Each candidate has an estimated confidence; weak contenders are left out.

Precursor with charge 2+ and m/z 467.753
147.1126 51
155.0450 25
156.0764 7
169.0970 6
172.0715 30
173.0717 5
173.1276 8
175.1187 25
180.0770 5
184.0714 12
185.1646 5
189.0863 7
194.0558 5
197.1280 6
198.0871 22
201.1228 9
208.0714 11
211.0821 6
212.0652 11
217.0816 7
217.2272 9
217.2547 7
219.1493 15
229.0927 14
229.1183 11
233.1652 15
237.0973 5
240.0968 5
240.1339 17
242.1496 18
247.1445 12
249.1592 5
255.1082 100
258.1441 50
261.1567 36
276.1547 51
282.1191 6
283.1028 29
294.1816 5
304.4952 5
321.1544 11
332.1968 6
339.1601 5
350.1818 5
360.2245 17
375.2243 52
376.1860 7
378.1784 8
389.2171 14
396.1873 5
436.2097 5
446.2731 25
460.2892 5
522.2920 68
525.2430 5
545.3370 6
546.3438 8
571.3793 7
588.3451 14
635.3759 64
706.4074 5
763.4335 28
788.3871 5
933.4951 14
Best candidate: GNGALFVEK (99%)
PTMs: none
Molecular formula: C42H67N11O13
Calculated monoisotopic mass: 933.4920 Da
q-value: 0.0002
From protein: Pyruvate carboxylase, mitochondrial (PC, P11498)
Location: 229-237
Organism: Homo sapiens
Observed mass: 933.491 Da
Peptide ends: one end was not made by the enzyme
Ion assignments: [(147.11, "y1"), (155.05, "b2-NH3"), (172.07, "b2"), (201.12, "internal VE-CO"), (211.08, "b3-H2O"), (212.07, "b3-NH3"), (219.15, "internal FV-CO"), (229.09, "b3"), (229.12, "internal VE"), (242.15, "internal GAL"), (247.14, "internal FV"), (258.14, "y2-H2O"), (276.15, "y2"), (282.12, "b4-H2O"), (283.10, "b4-NH3"), (332.20, "internal ALF"), (360.22, "internal LFV"), (375.22, "y3"), (376.19, "internal FVE"), (389.22, "internal GALF"), (396.19, "b5-NH3"), (522.29, "y4"), (635.38, "y5"), (706.41, "y6"), (763.43, "y7"), (788.39, "b8")]

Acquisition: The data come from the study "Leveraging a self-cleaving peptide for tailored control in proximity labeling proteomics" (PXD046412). Taxonomy: Homo sapiens. The study tests a T2A self-cleaving peptide and a non-cleavable mutant as matched controls for TurboID proximity labeling, so that the protein of interest is present in both experimental and control setups. It is applied to find interactors of the glucocorticoid receptor and the SARS-CoV-2 nucleocapsid and NSP7 proteins in doxycycline-inducible human cells. The sample: material: cells; extract: streptavidin pull-down of biotinylated proteins. Proteins were digested with trypsin. Note that the instrument was Q Exactive HF. Fragment peaks have been charge-reduced to 1+ wherever their charge could be determined.